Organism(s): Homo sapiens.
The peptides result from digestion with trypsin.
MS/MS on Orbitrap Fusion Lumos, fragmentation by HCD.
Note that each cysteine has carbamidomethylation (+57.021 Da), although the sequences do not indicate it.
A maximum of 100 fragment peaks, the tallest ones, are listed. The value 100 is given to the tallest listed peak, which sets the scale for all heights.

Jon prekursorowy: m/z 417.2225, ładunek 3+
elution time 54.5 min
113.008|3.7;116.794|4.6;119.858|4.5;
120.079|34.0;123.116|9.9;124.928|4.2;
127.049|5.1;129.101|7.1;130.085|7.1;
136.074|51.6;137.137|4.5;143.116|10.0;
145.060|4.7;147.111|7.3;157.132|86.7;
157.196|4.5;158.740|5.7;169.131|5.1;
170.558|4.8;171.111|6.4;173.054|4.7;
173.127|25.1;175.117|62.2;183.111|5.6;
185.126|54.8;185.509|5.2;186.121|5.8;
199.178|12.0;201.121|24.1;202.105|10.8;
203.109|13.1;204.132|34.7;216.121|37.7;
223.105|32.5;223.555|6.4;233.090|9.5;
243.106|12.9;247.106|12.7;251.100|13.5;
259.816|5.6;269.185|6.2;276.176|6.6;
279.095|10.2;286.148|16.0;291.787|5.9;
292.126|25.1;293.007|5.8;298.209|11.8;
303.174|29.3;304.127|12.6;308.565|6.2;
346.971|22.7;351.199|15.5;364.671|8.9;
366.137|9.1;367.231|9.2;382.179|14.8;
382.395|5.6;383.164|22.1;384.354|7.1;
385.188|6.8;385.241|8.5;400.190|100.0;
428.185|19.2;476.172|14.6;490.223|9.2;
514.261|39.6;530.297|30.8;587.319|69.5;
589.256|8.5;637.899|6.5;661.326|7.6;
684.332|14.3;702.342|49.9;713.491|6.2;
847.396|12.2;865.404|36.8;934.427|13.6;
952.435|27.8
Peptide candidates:
1. ALLSYDGLNQR | secure
Theoretical neutral mass: 1248.6463 Da; Mass error: -0.5 ppm; Explained intensity: 61%; Bonds covered: 8 of 10; Source protein: Mammalian ependymin-related protein 1 (EPDR1, Q9UM22); Residues: 65-75; Organism: Homo sapiens; Neutral mass: 1248.646 Da
Matched peaks:
175.117 → y1+
303.174 → y2+
530.297 → y4+
587.319 → y5+
702.342 → y6+
865.404 → y7+
952.435 → y8+
185.126 → b2+
298.209 → b3+
385.241 → b4+
286.148 → y2-NH3+
400.190 → y3-NH3+
684.332 → y6-H2O+
847.396 → y7-H2O+
934.427 → y8-H2O+
367.231 → b4-H2O+
157.132 → a2+
143.116 → int. GL-CO
145.060 → int. DG-CO
171.111 → int. GL
173.054 → int. DG
173.127 → int. LS-CO
183.111 → int. LS-H2O
201.121 → int. LS
223.105 → int. SY-CO
233.090 → int. SY-H2O
243.106 → int. NQ
251.100 → int. SY
279.095 → int. YD
136.074 → Imm-Y